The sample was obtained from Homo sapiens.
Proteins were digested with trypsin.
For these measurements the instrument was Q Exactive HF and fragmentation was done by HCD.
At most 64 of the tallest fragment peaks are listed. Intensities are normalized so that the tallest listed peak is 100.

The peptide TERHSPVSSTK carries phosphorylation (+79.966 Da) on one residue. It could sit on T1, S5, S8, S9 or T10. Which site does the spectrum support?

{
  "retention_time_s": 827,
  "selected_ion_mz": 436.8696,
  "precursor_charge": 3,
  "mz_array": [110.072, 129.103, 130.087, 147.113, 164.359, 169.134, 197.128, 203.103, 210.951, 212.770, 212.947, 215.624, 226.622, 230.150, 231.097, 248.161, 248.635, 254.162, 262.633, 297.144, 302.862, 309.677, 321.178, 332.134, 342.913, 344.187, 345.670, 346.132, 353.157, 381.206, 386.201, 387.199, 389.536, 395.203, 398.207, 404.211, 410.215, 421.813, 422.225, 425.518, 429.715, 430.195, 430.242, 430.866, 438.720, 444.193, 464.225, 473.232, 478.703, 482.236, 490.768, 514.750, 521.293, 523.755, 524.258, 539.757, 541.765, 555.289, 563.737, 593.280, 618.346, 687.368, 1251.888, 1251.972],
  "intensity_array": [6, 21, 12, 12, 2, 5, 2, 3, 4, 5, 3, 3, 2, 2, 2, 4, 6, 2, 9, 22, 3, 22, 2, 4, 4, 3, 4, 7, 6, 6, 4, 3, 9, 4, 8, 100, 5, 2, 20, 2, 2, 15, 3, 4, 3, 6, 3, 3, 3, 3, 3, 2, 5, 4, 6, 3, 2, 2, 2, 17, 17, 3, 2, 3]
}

The evidence from y6++ at 309.677, y4 at 422.225 and y6 at 618.346 fits S5 and not S8. Judged by b4++ at 262.633, b4 at 524.258 and y9++ at 539.757, the fit is to S5 and not to T1. The fragment evidence, y6++ at 309.677, y4 at 422.225 and y6 at 618.346, agrees with S5 but not with S9. The modification sits at S5, so the peptide is TERHS[+79.9663]PVSSTK.

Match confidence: 99%
Assignments: 110.072 immonium H, 129.103 y1-H2O, 130.087 y1-NH3, 147.113 y1, 169.134 internal PV-CO, 197.128 internal PV, 203.103 a2, 230.150 y2-H2O, 231.097 b2, 248.161 y2, 262.633 b4++, 297.144 b5-H3PO4++, 309.677 y6++, 344.187 y7-H3PO4++, 345.670 b6-H3PO4++, 346.132 b5++, 387.199 b3, 395.203 b7-H3PO4++, 404.211 prec-H3PO4+++, 422.225 y4, 430.866 prec-H2O+++, 438.720 b8-H3PO4++, 444.193 b7++, 478.703 b8-H2O++, 482.236 b9-H3PO4++, 490.768 y9-H3PO4++, 521.293 y5, 524.258 b4, 539.757 y9++, 555.289 y10-H3PO4++, 593.280 b5-H3PO4, 618.346 y6, 687.368 y7-H3PO4